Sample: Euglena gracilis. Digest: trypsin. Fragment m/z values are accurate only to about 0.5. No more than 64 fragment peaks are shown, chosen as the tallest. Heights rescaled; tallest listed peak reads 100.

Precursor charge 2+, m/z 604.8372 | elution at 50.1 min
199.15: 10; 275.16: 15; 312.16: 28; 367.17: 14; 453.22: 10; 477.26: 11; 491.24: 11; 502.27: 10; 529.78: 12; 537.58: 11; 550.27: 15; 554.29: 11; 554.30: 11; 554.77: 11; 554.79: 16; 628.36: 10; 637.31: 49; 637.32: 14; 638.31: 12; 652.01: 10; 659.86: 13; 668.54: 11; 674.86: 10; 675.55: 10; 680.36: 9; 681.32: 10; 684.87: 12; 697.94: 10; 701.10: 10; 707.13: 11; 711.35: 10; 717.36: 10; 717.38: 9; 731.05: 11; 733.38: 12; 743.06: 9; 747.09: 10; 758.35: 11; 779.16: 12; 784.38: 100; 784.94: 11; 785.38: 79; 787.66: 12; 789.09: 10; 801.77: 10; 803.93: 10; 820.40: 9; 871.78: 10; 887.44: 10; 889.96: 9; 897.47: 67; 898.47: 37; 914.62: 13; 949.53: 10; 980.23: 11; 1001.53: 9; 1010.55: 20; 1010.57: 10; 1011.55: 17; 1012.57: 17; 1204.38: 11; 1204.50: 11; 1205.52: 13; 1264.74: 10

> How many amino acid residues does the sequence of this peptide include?
10 residues in total.

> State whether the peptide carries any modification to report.
Modifications to report: none.

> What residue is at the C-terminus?
Arginine, i.e. R.

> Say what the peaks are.
y4	550.27
y5	637.31
y6	784.38
y7	897.47
y8	1010.55
b2	199.15
b3	312.16
b5-H2O or y9²⁺	554.29
y7 13C	898.47

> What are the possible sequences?
TPLLFSFEVR
Reliability: 0.99

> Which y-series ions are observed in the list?
y4, y5, y6, y7 and y8.

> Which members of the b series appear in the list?
b2 and b3.